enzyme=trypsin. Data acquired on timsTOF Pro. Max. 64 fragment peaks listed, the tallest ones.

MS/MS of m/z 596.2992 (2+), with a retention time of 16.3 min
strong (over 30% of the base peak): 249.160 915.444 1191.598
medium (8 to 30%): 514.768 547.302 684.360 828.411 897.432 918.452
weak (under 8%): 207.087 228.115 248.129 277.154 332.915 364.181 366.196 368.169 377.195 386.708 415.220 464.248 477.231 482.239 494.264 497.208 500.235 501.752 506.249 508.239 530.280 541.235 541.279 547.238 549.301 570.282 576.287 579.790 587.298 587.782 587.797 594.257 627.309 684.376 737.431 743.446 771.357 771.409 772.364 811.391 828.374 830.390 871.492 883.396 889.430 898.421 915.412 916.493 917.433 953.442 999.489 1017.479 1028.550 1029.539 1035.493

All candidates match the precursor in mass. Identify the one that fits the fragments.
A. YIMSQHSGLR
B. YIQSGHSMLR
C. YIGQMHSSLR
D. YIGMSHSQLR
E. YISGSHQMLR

Option E, YISGSHQMLR. b and y ion matches: 5 for A, 5 for B, 5 for C, 5 for D and 8 for E.

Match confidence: near certain, 99%
Peak identities: 249.160 a2, 277.154 b2, 377.195 y6-H2O++, 500.235 b9-H2O++, 508.239 b5, 514.768 y9++, 547.302 y4, 587.298 prec-H2O++, 587.782 prec-NH3++, 587.797 prec-H2O++ iso1, 684.360 y5, 811.391 y7-NH3, 828.411 y7, 897.432 y8-H2O, 898.421 y8-NH3, 915.444 y8, 1017.479 b9, 1191.598 prec